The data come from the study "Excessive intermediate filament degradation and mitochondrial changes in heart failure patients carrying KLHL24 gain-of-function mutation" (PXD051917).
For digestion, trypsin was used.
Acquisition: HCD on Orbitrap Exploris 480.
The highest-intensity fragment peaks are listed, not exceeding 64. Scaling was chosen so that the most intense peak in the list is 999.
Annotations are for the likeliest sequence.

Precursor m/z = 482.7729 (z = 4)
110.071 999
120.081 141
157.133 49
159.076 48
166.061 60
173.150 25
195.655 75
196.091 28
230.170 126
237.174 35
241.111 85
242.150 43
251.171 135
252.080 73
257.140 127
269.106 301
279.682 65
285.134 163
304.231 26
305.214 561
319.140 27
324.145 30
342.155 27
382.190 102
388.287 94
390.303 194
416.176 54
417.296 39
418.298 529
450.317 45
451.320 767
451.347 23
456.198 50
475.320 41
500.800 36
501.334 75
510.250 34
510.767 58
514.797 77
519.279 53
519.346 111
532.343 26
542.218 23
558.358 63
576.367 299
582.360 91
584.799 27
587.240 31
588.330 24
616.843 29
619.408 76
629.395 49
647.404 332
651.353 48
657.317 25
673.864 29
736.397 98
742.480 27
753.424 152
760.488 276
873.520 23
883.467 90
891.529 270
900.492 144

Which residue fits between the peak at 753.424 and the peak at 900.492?
The peaks are 147.068 apart, matching phenylalanine (F) with residue mass 147.068.

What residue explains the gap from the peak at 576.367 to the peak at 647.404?
Subtraction gives 71.037, which matches the residue mass of alanine (A) (71.037).

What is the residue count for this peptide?
It contains 12 residues.

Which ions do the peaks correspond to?
110.07: immonium H | 120.08: immonium F | 159.08: int(TG) | 241.11: int(MH-28) | 242.15: int(GAI) | 257.14: int(HF-28) | 269.11: int(MH) | 285.13: int(HF) | 305.21: whole tag | 319.14: int(FGN) | 342.16: int(HFG) | 382.19: int(IMH) | 390.30: a1 | 416.18: int(MHF) | 418.30: b1 | 451.32: y1 | 456.20: int(HFGN) | 501.33: b2-18 | 510.77: y6-17(2+) | 514.80: b7(2+) | 519.28: y6(2+) | 519.35: b2 | 558.36: b3-18 | 576.37: b3 | 582.36: y2 | 584.80: y7(2+) | 588.33: b8(2+) | 616.84: b9(2+) | 619.41: a4 | 629.40: b4-18 | 647.40: b4 | 673.86: b10(2+) | 736.40: y4-17 | 742.48: b5-18 | 753.42: y4 | 760.49: b5 | 873.52: b6-18 | 883.47: y5-17 | 891.53: b6 | 900.49: y5

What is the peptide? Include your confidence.
[+304.2071]-LTGAIMHFGNMK[+304.2071]
Reliability: secure, 99%
Alternative assignments: none

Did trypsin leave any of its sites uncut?
Missed sites: 0.

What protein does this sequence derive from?
Myosin-15 (MYH15, Q9Y2K3), residues 344 to 355; it is shared, with other genes numbering 1.

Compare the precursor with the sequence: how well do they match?
Referenced to the computed m/z of 482.7740, the error is -2.3 ppm.

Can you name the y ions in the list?
y1, y2, y4, y5, y6 and y7.